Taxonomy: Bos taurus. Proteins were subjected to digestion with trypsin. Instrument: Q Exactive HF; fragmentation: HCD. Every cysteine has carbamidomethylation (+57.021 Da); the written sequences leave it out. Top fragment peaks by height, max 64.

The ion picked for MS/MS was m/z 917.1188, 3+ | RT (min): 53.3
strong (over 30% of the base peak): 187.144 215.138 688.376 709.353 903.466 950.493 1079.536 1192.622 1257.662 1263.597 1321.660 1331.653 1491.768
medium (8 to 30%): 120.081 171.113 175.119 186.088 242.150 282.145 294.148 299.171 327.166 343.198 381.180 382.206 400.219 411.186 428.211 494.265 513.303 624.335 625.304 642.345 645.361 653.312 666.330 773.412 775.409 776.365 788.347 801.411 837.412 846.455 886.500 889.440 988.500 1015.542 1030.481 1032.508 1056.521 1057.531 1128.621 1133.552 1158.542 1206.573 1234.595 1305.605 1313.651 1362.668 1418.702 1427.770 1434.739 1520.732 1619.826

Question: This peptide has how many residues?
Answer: Residue count: 26.

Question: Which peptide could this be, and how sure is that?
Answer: APGNVDAYEIQFIPTTEGASPPFTAR
Match probability: 99%

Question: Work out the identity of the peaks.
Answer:
1331.65,y13
688.38,y6
903.47,y9
120.08,imm(F)
1158.54,b11
775.41,y7
1030.48,b10
1032.51,y10
1133.55,y11
1305.61,b12
282.15,int. SPP
494.27,y4
1234.60,y12
666.33,y13²⁺
175.12,y1
846.46,y8
1418.70,b13
1313.65,y13-H2O
788.35,b8
Probable second peptide in the scan: TLQGLEIELQSQLSM(+15.99)K/2 at m/z 917.48, with b2 215.14, y2 294.15, b3 343.20, y3 381.18, b4 400.22, b5 513.30, b6 642.35, y6 709.35, y7 837.41, y8 950.49, y9 1079.54, y10 1192.62, y11 1321.66, y12 1434.74, y13 1491.77, y14 1619.83